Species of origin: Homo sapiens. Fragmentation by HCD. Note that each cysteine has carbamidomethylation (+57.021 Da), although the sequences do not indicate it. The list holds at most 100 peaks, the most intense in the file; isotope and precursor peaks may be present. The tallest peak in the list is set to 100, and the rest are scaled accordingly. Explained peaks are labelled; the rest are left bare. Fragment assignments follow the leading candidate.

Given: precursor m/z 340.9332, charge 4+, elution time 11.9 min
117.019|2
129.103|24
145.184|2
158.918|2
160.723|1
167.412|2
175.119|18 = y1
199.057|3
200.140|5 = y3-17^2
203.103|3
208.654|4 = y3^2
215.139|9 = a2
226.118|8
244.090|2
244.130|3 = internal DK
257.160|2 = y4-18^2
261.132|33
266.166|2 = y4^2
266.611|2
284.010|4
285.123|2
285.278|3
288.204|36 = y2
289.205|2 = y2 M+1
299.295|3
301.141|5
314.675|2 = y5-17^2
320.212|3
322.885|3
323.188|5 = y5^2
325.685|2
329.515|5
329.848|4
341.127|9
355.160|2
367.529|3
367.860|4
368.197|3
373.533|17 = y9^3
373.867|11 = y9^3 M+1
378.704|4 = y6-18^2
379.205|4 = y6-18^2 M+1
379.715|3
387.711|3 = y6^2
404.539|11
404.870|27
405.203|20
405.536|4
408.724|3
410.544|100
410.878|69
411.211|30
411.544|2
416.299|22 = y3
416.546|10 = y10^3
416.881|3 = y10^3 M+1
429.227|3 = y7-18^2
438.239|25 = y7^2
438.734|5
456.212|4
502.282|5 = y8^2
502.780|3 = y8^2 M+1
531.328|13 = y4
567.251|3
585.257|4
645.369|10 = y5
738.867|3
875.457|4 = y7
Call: LEDKTENDKIR
ID confidence: 0.99
Formula: C56H97N17O22
Backbone bonds with an ion: 10 of 10
Protein match: Neuronal-specific septin-3 (SEPTIN3, Q9UH03)
Taxon: Homo sapiens
Precursor neutral mass: 1359.704 Da